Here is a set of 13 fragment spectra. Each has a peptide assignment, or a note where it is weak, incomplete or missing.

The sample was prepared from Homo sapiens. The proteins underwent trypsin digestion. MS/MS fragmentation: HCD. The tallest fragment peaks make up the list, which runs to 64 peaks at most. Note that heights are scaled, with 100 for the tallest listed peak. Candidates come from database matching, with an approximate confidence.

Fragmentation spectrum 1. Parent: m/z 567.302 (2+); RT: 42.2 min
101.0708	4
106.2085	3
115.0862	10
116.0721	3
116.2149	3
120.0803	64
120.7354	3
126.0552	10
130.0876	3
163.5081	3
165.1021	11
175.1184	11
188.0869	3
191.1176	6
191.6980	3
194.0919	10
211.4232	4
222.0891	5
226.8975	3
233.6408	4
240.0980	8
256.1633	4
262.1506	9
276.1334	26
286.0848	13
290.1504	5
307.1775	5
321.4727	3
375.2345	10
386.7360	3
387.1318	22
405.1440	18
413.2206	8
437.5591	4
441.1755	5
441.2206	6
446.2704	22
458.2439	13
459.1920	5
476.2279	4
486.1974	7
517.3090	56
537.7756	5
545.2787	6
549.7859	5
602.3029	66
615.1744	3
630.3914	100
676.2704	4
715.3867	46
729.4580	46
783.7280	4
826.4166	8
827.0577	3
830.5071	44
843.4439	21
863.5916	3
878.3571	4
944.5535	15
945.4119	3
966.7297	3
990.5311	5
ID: [Acetyl]-M[Oxidation]NTVIAALSR
Confidence: 99%
Elemental formula: C47H84N14O16S; Calculated monoisotopic mass: 1132.5910 Da; Measured neutral mass: 1132.589 Da
Fragment ions: 175.1184 y1; 240.0980 b2-CH4SO; 256.1633 internal IAA; 262.1506 y2; 286.0848 b2-H2O; 375.2345 y3; 387.1318 b3-H2O; 405.1440 b3; 446.2704 y4; 486.1974 b4-H2O; 517.3090 y5; 630.3914 y6; 729.4580 y7; 830.5071 y8; 944.5535 y9

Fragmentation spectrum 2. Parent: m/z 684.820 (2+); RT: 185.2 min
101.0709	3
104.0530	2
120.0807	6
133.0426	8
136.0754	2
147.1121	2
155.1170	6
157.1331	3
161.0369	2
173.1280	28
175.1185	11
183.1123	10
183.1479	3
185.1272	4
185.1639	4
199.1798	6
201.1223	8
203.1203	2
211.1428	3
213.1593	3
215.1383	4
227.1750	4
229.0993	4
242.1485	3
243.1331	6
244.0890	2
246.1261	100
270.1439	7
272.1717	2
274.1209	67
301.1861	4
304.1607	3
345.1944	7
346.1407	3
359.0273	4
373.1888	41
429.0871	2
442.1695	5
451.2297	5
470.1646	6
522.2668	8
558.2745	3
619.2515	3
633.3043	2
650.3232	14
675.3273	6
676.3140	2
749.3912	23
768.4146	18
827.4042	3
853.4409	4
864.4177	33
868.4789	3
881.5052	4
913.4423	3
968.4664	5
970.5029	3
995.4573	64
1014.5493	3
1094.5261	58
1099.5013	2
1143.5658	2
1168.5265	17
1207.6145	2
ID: C[Carbamidomethyl]LVMDVQAFER as its M+1 isotope
Confidence: 90%
Elemental formula: C58H94N16O18S2; Calculated monoisotopic mass: 1366.6373 Da; Measured neutral mass: 1367.625 Da (M+1 peak)
Fragment ions: 101.0709 Q immonium; 104.0530 M immonium; 120.0807 F immonium; 133.0426 a1; 175.1185 y1; 185.1639 internal LV-CO; 213.1593 internal LV; 246.1261 a2; 274.1209 b2; 304.1607 y2; 345.1944 a3; 346.1407 internal VMD; 373.1888 b3; 451.2297 y3; 522.2668 y4; 619.2515 b5; 650.3232 y5; 749.3912 y6; 864.4177 y7; 995.4573 y8; 1094.5261 y9; 1207.6145 y10

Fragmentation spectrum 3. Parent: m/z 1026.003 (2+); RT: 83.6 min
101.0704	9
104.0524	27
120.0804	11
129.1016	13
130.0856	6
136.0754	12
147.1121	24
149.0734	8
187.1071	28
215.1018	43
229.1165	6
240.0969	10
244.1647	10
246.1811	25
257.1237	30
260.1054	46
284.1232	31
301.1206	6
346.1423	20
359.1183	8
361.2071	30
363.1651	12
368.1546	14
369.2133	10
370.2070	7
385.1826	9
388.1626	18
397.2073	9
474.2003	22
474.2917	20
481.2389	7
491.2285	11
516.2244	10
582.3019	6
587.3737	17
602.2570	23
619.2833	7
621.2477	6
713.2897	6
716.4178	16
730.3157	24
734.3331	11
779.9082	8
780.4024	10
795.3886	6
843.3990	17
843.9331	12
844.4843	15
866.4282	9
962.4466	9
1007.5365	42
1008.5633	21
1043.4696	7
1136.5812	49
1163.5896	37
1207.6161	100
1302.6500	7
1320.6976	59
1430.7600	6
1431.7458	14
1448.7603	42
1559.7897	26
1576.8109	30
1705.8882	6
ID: DVMQQQLAEYQELLDVK as its M+1 isotope
Confidence: 90%
Elemental formula: C89H144N22O31S; Calculated monoisotopic mass: 2049.0089 Da; Measured neutral mass: 2049.991 Da (M+1 peak)
Fragment ions: 101.0704 Q immonium; 104.0524 M immonium; 129.1016 y1-H2O; 130.0856 y1-NH3; 136.0754 Y immonium; 147.1121 y1; 187.1071 a2; 215.1018 b2; 229.1165 internal LD; 246.1811 y2; 257.1237 internal QQ; 260.1054 internal MQ; 346.1423 b3; 361.2071 y3; 370.2070 internal QQL; 385.1826 internal QQQ; 388.1626 internal MQQ; 474.2003 b4; 474.2917 y4; 516.2244 internal MQQQ; 587.3737 y5; 602.2570 b5; 713.2897 b6-NH3; 716.4178 y6; 730.3157 b6; 779.9082 y13-H2O^2; 780.4024 y13-NH3^2; 843.3990 b7; 843.9331 y14-H2O^2; 1007.5365 y8; 1043.4696 b9; 1136.5812 y9; 1207.6161 y10; 1320.6976 y11; 1430.7600 y12-H2O; 1448.7603 y12; 1559.7897 y13-NH3; 1576.8109 y13

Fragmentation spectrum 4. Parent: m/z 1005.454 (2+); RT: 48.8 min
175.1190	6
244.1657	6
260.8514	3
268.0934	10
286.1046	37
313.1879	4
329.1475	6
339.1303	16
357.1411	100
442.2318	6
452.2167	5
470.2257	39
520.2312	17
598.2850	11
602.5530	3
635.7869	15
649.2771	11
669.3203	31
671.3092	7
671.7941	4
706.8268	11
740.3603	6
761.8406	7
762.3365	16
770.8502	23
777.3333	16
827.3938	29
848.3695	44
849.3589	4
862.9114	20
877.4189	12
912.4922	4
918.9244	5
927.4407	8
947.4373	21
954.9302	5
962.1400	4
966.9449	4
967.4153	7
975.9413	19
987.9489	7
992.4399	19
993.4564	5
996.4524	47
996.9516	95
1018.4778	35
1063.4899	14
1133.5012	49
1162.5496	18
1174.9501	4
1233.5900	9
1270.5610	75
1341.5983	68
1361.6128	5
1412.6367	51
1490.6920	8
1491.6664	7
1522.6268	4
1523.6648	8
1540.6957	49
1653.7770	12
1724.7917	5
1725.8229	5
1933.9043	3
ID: [Acetyl]-NEAIQAAHDAVAQEGQC[Carbamidomethyl]R
Confidence: 99%
Elemental formula: C80H128N28O31S; Calculated monoisotopic mass: 2008.9021 Da; Measured neutral mass: 2008.893 Da
Fragment ions: 175.1190 y1; 268.0934 b2-H2O; 286.1046 b2; 313.1879 internal AIQ; 329.1475 a3; 339.1303 b3-H2O; 357.1411 b3; 442.2318 a4; 452.2167 b4-H2O; 470.2257 b4; 520.2312 y4; 598.2850 b5; 635.7869 y11^2; 649.2771 y5; 669.3203 b6; 671.3092 y12^2; 706.8268 y13^2; 740.3603 b7; 761.8406 y14-H2O^2; 762.3365 y14-NH3^2; 770.8502 y14^2; 777.3333 y6; 827.3938 y15^2; 848.3695 y7; 862.9114 y16^2; 877.4189 b8; 918.9244 y17-NH3^2; 927.4407 y17^2; 947.4373 y8; 992.4399 b9; 996.4524 p-H2O^2; 996.9516 p-NH3^2; 1018.4778 y9; 1063.4899 b10; 1133.5012 y10; 1162.5496 b11; 1233.5900 b12; 1270.5610 y11; 1341.5983 y12; 1412.6367 y13; 1490.6920 b14; 1523.6648 y14-NH3; 1540.6957 y14; 1653.7770 y15

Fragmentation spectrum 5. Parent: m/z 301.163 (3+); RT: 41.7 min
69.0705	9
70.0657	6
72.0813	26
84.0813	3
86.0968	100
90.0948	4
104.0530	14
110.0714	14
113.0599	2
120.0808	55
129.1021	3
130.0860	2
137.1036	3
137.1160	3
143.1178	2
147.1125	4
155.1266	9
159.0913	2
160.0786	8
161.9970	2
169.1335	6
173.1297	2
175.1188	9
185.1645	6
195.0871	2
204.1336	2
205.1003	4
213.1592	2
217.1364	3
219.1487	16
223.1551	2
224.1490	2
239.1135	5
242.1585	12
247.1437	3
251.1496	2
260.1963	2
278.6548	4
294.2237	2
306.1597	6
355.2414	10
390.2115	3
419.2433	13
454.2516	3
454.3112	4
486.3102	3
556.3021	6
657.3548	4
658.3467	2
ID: IMTHLMR
Confidence: 99%
Elemental formula: C38H68N12O9S2; Calculated monoisotopic mass: 900.4674 Da; Measured neutral mass: 900.467 Da
Fragment ions: 86.0968 L/I immonium; 104.0530 M immonium; 110.0714 H immonium; 175.1188 y1; 217.1364 a2; 223.1551 internal HL-CO; 239.1135 internal TH; 251.1496 internal HL; 278.6548 y4^2; 306.1597 y2; 419.2433 y3; 556.3021 y4; 657.3548 y5

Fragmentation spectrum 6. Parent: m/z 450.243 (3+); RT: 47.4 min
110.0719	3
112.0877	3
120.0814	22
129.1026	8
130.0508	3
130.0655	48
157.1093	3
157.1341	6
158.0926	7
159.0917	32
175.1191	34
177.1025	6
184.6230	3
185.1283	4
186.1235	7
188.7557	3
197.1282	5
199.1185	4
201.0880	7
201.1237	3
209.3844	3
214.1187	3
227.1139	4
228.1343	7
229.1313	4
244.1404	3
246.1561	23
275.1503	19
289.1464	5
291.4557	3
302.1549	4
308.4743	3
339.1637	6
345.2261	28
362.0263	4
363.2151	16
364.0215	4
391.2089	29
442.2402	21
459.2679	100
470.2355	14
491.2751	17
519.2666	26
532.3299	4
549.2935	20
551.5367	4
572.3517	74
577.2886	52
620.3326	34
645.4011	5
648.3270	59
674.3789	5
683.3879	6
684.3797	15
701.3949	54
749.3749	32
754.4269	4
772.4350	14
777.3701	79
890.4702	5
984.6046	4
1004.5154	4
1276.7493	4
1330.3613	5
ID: RSFWAELNVAR
Confidence: 99%
Elemental formula: C61H93N19O16; Calculated monoisotopic mass: 1347.7048 Da; Measured neutral mass: 1347.707 Da
Fragment ions: 112.0877 R-NH3 immonium; 120.0814 F immonium; 157.1093 y1-H2O; 158.0926 y1-NH3; 159.0917 W immonium; 175.1191 y1; 186.1235 internal NV-CO; 201.0880 internal AE; 214.1187 internal NV; 227.1139 b2-NH3; 228.1343 internal LN; 229.1313 y2-NH3; 244.1404 b2; 246.1561 y2; 289.1464 b4^2; 345.2261 y3; 363.2151 a3; 391.2089 b3; 442.2402 y4-NH3; 459.2679 y4; 549.2935 a4; 572.3517 y5; 577.2886 b4; 620.3326 a5; 648.3270 b5; 683.3879 y6-H2O; 701.3949 y6; 749.3749 a6; 754.4269 y7-H2O; 772.4350 y7; 777.3701 b6

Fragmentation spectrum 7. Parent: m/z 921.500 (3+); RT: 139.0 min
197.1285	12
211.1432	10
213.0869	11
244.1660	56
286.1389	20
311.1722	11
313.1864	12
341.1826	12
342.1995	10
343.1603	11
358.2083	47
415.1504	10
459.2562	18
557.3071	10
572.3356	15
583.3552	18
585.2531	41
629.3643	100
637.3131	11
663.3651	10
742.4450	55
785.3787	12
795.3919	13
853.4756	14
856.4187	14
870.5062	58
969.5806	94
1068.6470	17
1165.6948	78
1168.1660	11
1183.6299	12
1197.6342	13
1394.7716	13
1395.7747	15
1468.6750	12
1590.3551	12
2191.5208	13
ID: GIDPDSPLFQAILDNPVVQLGLTNPK as its M+1 isotope
Confidence: 90%
Elemental formula: C125H201N31O39; Calculated monoisotopic mass: 2760.4698 Da; Measured neutral mass: 2761.478 Da (M+1 peak)
Fragment ions: 197.1285 internal PV; 211.1432 internal PL; 213.0869 internal DP; 244.1660 y2; 286.1389 b3; 311.1722 internal NPV; 313.1864 internal QAI; 341.1826 y3-NH3; 343.1603 internal LDN; 358.2083 y3; 459.2562 y4; 557.3071 internal PLFQA; 572.3356 y5; 583.3552 y11^2; 585.2531 b6; 629.3643 y6; 742.4450 y7; 795.3919 b8; 853.4756 y8-NH3; 870.5062 y8; 969.5806 y9; 1068.6470 y10; 1165.6948 y11; 1394.7716 y13; 1395.7747 y13+i

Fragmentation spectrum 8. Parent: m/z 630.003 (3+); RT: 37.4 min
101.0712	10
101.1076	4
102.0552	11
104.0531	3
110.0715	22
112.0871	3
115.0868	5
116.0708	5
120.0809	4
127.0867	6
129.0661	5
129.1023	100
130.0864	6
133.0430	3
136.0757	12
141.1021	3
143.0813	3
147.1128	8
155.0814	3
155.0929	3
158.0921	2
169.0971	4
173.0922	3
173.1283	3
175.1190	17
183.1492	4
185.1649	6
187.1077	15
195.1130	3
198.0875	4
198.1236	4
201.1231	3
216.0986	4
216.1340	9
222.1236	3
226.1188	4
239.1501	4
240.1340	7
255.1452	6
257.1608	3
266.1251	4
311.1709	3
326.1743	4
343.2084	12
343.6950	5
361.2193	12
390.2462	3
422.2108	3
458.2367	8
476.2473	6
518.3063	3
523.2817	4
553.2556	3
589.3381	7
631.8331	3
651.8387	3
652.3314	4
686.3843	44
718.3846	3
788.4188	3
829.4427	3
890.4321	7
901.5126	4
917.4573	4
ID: KQQSIAGSADSKPIDVSR as its M+1 isotope
Confidence: 90%
Elemental formula: C78H135N25O29; Calculated monoisotopic mass: 1885.9858 Da; Measured neutral mass: 1886.987 Da (M+1 peak)
Fragment ions: 101.0712 Q immonium; 101.1076 a1; 112.0871 R-NH3 immonium; 120.0809 b2-H2O^2; 158.0921 y1-NH3; 175.1190 y1; 198.0875 internal AGS-H2O; 216.0986 internal AGS; 239.1501 b2-H2O; 240.1340 b2-NH3; 257.1608 b2; 326.1743 internal PID; 343.2084 y3-H2O; 343.6950 y6^2; 361.2193 y3; 458.2367 y4-H2O; 476.2473 y4; 589.3381 y5; 651.8387 y13^2; 686.3843 y6; 901.5126 y8

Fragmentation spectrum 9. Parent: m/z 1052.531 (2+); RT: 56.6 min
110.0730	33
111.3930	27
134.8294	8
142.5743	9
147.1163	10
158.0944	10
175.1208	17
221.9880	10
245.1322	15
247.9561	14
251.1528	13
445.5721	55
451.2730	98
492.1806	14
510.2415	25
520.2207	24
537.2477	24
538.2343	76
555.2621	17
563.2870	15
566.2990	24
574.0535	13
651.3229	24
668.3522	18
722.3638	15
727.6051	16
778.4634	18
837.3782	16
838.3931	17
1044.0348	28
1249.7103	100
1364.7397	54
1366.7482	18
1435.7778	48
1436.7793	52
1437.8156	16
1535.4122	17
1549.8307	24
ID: QSTTHLADGPFAVLVDYIR as its M+1 isotope
Confidence: 90%
Elemental formula: C95H147N25O29; Calculated monoisotopic mass: 2102.0797 Da; Measured neutral mass: 2103.047 Da (M+1 peak)
Fragment ions: 110.0730 H immonium; 158.0944 y1-NH3; 175.1208 y1; 245.1322 internal PF; 251.1528 internal HL; 451.2730 y3; 537.2477 b5-H2O; 538.2343 b5-NH3; 555.2621 b5; 566.2990 y4; 651.3229 b6-NH3; 668.3522 b6; 722.3638 b7-NH3; 778.4634 y6; 837.3782 b8-NH3; 1249.7103 y11; 1364.7397 y12; 1435.7778 y13; 1436.7793 y13+i

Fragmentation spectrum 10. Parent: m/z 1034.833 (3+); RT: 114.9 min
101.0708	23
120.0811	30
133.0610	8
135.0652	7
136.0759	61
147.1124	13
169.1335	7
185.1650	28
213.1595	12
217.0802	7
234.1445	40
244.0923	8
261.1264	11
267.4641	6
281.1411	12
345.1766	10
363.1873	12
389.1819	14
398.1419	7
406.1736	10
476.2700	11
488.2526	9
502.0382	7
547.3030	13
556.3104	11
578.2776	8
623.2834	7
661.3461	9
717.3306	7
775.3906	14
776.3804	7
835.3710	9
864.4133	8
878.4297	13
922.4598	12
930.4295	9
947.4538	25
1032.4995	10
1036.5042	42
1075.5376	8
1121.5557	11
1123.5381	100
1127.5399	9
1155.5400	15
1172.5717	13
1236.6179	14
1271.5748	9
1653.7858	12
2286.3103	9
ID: VITNQYNNPAGLYSSENISNFNNALESK as its M+1 isotope
Confidence: 90%
Elemental formula: C134H205N37O48; Calculated monoisotopic mass: 3100.4738 Da; Measured neutral mass: 3101.477 Da (M+1 peak)
Fragment ions: 101.0708 Q immonium; 120.0811 F immonium; 136.0759 Y immonium; 147.1124 y1; 185.1650 a2; 213.1595 b2; 217.0802 internal SE; 234.1445 y2; 244.0923 internal EN; 345.1766 y3-H2O; 363.1873 y3; 406.1736 internal NQY; 476.2700 y4; 547.3030 y5; 556.3104 b5; 661.3461 y6; 775.3906 y7; 922.4598 y8; 930.4295 b8-NH3; 947.4538 b8; 1036.5042 y9; 1123.5381 y10; 1155.5400 b11-NH3; 1172.5717 b11; 1236.6179 y11; 1653.7858 y15

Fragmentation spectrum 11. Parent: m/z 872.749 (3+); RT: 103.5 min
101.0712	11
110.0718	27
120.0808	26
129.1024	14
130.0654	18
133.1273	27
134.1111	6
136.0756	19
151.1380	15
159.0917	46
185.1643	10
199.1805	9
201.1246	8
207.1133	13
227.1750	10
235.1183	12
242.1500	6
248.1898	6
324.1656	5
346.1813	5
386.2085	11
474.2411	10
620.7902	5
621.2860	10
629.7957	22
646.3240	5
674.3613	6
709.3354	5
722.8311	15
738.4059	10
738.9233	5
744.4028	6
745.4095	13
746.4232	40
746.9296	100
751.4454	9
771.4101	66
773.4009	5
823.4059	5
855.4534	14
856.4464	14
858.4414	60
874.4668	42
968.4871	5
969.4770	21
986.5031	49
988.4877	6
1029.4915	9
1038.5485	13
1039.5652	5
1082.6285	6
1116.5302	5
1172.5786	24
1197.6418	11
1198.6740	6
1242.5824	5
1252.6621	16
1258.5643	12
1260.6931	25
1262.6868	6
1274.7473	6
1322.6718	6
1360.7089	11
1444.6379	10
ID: HPISHAIDGTNN[Deamidated]WWQSPSIQNGR
Confidence: 50%
Next best: HPISHAIDGTN[Deamidated]NWWQSPSIQNGR, probability 40%
The doubt is over which residue is modified.
Measured neutral mass: 2615.225 Da
Fragment ions, taking the likeliest candidate: 101.0712 Q immonium; 110.0718 H immonium; 159.0917 W immonium; 201.1246 internal IS; 235.1183 b2; 242.1500 internal IQ; 346.1813 y3; 386.2085 y7^2; 474.2411 y4; 620.7902 b12-H2O^2; 621.2860 b12-NH3^2; 629.7957 b12^2; 674.3613 y6; 722.8311 b13^2; 738.4059 b7-H2O; 771.4101 y7; 858.4414 y8; 968.4871 y9-H2O; 969.4770 y9-NH3; 986.5031 y9; 1029.4915 b10; 1172.5786 y10; 1258.5643 b12; 1444.6379 b13

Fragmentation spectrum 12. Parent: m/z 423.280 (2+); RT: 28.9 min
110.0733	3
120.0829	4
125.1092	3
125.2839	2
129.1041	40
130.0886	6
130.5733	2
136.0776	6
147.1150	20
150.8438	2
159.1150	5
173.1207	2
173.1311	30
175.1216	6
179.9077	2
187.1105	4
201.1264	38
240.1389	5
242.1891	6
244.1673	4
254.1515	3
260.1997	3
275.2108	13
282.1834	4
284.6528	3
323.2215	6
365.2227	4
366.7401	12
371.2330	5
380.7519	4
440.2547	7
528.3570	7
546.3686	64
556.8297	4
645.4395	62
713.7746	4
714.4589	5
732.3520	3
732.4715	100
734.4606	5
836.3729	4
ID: LSVGTLKK
Confidence: 99%
Elemental formula: C38H72N10O11; Calculated monoisotopic mass: 844.5382 Da; Measured neutral mass: 844.545 Da
Fragment ions: 129.1041 y1-H2O; 130.0886 y1-NH3; 147.1150 y1; 159.1150 internal SV-CO; 173.1311 a2; 187.1105 internal SV; 201.1264 b2; 242.1891 internal LK; 275.2108 y2; 282.1834 b3-H2O; 323.2215 y6^2; 366.7401 y7^2; 371.2330 internal VGTL; 440.2547 b5-H2O; 528.3570 y5-H2O; 546.3686 y5; 645.4395 y6; 714.4589 y7-H2O; 732.4715 y7

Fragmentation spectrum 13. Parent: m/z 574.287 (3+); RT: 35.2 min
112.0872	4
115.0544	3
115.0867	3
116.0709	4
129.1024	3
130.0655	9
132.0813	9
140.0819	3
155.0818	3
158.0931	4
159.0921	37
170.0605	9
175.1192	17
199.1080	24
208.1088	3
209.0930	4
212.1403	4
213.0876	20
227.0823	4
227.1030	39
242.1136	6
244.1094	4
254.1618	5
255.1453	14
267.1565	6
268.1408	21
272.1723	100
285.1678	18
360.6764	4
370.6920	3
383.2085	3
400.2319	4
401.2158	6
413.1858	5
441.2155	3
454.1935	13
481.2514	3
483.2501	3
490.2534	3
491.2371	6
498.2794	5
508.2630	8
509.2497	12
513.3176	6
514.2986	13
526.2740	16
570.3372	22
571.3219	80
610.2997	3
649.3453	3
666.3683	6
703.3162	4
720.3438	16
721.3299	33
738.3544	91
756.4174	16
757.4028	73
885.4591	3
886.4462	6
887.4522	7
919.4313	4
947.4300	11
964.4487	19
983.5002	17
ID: QRPGSPDPEWGLQ[Deamidated]PR
Confidence: 99%
Elemental formula: C75H113N23O24; Calculated monoisotopic mass: 1719.8329 Da; Measured neutral mass: 1719.839 Da
Fragment ions: 112.0872 R-NH3 immonium; 155.0818 internal PG; 158.0931 y1-NH3; 159.0921 W immonium; 175.1192 y1; 199.1080 internal PE-CO; 209.0930 internal PE-H2O; 213.0876 internal PD; 227.1030 internal PE; 242.1136 internal PGS; 244.1094 internal WG; 254.1618 y2-H2O; 255.1453 y2-NH3; 267.1565 b2-H2O; 268.1408 b2-NH3; 272.1723 y2; 285.1678 b2; 360.6764 b7-H2O^2; 370.6920 y6-NH3^2; 401.2158 y3; 413.1858 internal PEW; 454.1935 internal PGSPD; 483.2501 y8-H2O^2; 498.2794 a5; 508.2630 b5-H2O; 509.2497 b5-NH3; 514.2986 y4; 526.2740 b5; 571.3219 y5; 720.3438 b7-H2O; 721.3299 b7-NH3; 738.3544 b7; 757.4028 y6; 886.4462 y7; 887.4522 y7+i; 947.4300 b9-NH3; 964.4487 b9; 983.5002 y8